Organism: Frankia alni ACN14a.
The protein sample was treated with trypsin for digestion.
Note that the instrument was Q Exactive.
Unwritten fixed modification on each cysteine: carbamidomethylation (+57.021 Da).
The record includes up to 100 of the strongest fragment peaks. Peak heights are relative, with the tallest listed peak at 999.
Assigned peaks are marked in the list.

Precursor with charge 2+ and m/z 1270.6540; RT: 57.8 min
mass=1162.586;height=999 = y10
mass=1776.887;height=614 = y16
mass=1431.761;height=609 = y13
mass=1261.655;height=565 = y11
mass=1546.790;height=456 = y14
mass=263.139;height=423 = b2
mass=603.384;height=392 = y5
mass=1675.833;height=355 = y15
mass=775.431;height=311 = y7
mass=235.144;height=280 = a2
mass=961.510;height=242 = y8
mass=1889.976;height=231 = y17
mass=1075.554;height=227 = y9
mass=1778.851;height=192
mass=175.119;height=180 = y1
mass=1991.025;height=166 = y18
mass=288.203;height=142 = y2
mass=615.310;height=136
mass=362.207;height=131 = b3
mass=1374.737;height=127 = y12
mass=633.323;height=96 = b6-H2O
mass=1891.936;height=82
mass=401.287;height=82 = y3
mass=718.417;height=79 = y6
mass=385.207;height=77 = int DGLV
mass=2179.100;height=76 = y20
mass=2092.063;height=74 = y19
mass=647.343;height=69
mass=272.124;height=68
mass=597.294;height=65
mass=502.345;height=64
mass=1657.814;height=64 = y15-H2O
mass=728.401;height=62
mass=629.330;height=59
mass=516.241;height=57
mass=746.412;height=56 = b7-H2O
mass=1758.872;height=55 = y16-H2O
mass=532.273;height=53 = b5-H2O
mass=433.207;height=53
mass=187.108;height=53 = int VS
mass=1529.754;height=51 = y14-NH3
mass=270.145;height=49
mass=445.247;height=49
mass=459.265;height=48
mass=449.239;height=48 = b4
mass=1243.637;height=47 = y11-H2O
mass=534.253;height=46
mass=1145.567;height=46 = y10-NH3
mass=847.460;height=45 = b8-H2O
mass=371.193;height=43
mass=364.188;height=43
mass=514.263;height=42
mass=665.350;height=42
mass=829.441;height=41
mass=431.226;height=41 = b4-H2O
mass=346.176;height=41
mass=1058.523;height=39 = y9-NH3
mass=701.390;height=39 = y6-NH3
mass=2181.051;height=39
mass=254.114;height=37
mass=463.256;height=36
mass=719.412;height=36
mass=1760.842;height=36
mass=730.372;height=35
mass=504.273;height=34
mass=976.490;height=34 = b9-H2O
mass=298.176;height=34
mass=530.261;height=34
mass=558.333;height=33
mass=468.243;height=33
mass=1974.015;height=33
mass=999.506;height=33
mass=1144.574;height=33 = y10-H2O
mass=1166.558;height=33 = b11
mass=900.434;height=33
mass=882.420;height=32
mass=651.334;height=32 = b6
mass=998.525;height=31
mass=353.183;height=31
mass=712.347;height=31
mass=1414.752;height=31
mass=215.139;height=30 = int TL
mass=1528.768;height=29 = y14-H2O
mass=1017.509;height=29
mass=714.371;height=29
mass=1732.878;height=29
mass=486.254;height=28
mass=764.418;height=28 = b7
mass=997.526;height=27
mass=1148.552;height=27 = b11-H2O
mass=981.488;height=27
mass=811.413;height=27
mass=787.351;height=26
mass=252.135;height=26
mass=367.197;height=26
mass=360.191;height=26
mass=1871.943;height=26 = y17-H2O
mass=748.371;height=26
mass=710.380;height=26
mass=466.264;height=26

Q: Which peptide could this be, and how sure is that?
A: YVVSTTLTEDGLVSNWGDTTILR
Probability correct: 99%

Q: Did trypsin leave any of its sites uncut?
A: None were missed.

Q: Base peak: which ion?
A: Identity of m/z 1162.586: y10 - the last 10 residues (SNWGDTTILR), charge 1+.

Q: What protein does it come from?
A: Bacterial bifunctional deaminase-reductase C-terminal domain-containing protein (FRAAL4173, Q0RI56), residues 84 to 106.